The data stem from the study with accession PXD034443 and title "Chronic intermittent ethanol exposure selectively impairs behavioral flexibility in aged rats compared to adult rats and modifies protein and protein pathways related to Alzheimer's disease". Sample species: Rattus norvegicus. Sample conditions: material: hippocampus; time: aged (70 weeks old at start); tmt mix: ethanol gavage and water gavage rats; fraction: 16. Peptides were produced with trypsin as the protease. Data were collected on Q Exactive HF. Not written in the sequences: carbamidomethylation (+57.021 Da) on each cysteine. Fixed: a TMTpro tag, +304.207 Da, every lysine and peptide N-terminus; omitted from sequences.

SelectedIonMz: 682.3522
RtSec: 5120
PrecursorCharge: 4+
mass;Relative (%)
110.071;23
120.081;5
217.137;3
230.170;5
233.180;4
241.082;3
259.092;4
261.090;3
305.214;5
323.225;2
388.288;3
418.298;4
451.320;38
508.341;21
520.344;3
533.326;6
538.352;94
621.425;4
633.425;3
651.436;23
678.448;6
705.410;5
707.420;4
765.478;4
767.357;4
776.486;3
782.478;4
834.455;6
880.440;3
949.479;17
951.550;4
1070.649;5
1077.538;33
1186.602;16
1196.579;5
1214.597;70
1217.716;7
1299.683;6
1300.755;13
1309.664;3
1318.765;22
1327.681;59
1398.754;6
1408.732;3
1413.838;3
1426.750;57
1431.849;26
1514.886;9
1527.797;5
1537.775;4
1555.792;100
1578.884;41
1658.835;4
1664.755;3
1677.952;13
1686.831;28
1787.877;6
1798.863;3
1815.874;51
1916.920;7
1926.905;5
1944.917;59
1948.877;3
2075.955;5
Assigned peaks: Imm-H at 110.071, internal-EE-H2O at 241.082, internal-EE at 259.092, internal-EM at 261.090, whole tag at 305.214, b1 at 418.298, y1 at 451.320, y2-H2O at 520.344, b2 at 533.326, y2 at 538.352, y3-H2O at 633.425, y3 at 651.436, b4 at 705.410, y4 at 782.478, b5 at 834.455, b6 at 949.479, b7 at 1077.538, a8 at 1186.602, b8-H2O at 1196.579, b8 at 1214.597, a9 at 1299.683, b9-H2O at 1309.664, b9 at 1327.681, a10 at 1398.754, b10-H2O at 1408.732, b10 at 1426.750, a11 at 1527.797, b11-H2O at 1537.775, b11 at 1555.792, a12 at 1658.835, b12 at 1686.831, a13 at 1787.877, b13-NH3 at 1798.863, b13 at 1815.874, a14 at 1916.920, b14-H2O at 1926.905, b14 at 1944.917, b15 at 2075.955
Peptide call: LDTAEDQHLVEMEEMLSK
P(correct): 0.99
Modified residues: only the fixed ones
Calculated mass: 2725.3800 Da
Bond coverage: 16 of 17
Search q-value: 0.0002
Neutral mass: 2725.380 Da
Order taken from the database: T3-A4